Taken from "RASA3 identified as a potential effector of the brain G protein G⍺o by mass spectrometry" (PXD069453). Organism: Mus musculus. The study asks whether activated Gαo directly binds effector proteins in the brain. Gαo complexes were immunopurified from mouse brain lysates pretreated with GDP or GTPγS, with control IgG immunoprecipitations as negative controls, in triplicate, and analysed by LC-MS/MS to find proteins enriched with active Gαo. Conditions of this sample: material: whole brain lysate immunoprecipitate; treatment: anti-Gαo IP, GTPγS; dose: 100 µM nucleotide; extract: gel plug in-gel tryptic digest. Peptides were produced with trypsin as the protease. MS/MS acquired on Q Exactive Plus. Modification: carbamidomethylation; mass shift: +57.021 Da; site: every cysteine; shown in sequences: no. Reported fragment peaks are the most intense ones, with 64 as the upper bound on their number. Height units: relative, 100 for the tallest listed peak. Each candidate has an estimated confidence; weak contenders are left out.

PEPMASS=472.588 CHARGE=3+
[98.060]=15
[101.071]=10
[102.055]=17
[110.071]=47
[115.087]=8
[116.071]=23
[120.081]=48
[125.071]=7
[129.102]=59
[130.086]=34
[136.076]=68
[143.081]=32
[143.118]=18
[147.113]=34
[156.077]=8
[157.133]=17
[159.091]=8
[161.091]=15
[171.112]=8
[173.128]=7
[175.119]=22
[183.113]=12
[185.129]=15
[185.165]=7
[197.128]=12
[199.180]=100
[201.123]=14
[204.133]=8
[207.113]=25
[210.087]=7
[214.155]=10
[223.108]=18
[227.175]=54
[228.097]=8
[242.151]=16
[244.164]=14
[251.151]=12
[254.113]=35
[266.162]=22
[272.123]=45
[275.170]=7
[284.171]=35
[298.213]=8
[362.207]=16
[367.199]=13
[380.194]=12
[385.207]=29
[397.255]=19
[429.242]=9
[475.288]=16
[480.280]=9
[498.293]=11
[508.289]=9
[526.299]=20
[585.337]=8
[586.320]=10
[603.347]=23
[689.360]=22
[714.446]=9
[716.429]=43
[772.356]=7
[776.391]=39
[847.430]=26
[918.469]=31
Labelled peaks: 199.180 [int. IL-CO], 136.076 [immonium Y], 129.102 [y1-H2O], 227.175 [int. IL], 110.071 [immonium H], 272.123 [b2], 776.391 [y6], 284.171 [y2], 254.113 [b2-H2O], 130.086 [y1-NH3], 147.113 [y1], 143.081 [int. AA], 918.469 [y8], 385.207 [b3], 847.430 [y7], 116.071 [a1], 266.162 [y2-H2O], 689.360 [y5], 526.299 [y4], 397.255 [y3], 102.055 [immonium E], 157.133 [int. LA-CO], 242.151 [int. QI], 185.129 [int. LA], 367.199 [b3-H2O], 380.194 [int. ELH], 251.151 [int. LH], 498.293 [b4], 101.071 [immonium Q], 214.155 [int. QI-CO], 508.289 [y4-H2O], 480.280 [b4-H2O], 298.213 [int. ILA], 115.087 [int. AA-CO]
Best match: (ac)-TQILAASYELHK
Match probability: 0.75
Lower-ranked matches: another sequence or form (prob. 0.25)